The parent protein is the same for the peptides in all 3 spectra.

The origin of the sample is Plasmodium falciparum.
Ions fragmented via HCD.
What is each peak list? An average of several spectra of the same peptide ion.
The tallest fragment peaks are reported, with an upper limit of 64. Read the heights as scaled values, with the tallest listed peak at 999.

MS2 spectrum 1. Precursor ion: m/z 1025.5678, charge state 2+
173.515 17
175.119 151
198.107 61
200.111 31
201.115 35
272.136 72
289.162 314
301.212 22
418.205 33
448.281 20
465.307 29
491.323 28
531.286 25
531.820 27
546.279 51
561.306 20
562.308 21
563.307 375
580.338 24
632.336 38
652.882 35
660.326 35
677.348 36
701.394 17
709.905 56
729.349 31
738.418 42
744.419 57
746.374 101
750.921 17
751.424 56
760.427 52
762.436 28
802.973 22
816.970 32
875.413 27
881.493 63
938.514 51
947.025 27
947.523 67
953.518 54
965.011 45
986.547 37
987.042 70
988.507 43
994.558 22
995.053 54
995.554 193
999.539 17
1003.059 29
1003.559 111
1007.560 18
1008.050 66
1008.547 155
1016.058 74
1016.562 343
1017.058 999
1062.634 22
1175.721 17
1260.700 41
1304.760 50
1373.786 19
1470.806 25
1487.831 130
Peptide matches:
1. [+144.1021]-RFDNIK[+144.1021]LENTIENR - confident
Matched peaks: 175.12 = y1 | 289.16 = y2 | 418.21 = y3 | 531.29 = y4 | 632.34 = y5 | 746.37 = y6 | 988.51 = y8 | 1260.70 = y9 | 1373.79 = y10 | 1487.83 = y11 | 744.42 = y11++ | 301.21 = b1 | 448.28 = b2 | 563.31 = b3 | 677.35 = b4 | 1062.63 = b6 | 1175.72 = b7 | 1304.76 = b8 | 652.88 = b8++ | 709.91 = b9++ | 760.43 = b10++ | 816.97 = b11++ | 881.49 = b12++ | 938.51 = b13++ | 272.14 = y2-NH3 | 729.35 = y6-NH3 | 1470.81 = y11-NH3 | 546.28 = b3-NH3 | 660.33 = b4-NH3 | 701.39 = b9-NH3++ | 751.42 = b10-H2O++ | 1016.56 = prec-H2O++ | 1017.06 = prec-NH3++

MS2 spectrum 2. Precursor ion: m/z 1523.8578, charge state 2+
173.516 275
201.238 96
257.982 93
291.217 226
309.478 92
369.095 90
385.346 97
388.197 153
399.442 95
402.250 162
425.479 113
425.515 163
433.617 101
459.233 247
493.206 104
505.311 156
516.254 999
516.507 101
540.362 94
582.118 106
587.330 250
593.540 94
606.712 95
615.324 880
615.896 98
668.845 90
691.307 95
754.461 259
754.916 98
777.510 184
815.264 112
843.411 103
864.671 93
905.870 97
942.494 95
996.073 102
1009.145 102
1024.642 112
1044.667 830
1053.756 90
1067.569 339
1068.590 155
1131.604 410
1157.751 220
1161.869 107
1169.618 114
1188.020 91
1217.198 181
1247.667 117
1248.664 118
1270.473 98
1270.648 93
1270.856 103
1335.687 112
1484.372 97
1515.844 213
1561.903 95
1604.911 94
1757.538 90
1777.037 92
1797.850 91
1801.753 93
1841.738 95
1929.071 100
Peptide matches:
1. [+144.1021]-NEAGVPMVNLLHNENIIPGIK[+144.1021]VDK[+144.1021] - confident
Matched peaks: 291.22 = y1 | 505.31 = y3 | 777.51 = y4 | 1044.67 = y7 | 1157.75 = y8 | 1270.86 = y9 | 388.20 = b2 | 459.23 = b3 | 516.25 = b4 | 615.32 = b5 | 843.41 = b7 | 942.49 = b8 | 1169.62 = b10 | 587.33 = a5 | 540.36 = int PGIK[+144.1021] | 754.46 = int PGIK[+144.1021]VD

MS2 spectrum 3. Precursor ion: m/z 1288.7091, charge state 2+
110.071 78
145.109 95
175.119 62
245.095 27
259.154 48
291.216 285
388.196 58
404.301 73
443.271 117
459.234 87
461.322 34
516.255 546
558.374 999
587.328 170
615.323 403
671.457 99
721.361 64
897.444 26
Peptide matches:
1. [+144.1021]-NEAGVPM[+15.9949]VNLLHNENIIPGIK[+144.1021] - confident
Matched peaks: 291.22 = y1 | 404.30 = y2 | 461.32 = y3 | 558.37 = y4 | 671.46 = y5 | 259.15 = b1 | 388.20 = b2 | 459.23 = b3 | 516.26 = b4 | 615.32 = b5 | 587.33 = a5 | 245.10 = int PM[+15.9949] | 110.07 = H immonium | 145.11 = whole tag

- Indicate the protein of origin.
  Fructose-bisphosphate aldolase (FBPA, Q7KQL9).

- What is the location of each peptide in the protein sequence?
  RFDNIKLENTIENR (49-62), NEAGVPMVNLLHNENIIPGIK (93-113), NEAGVPMVNLLHNENIIPGIKVDK (93-116).

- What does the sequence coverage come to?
  38 of 369 residues, which is 10%.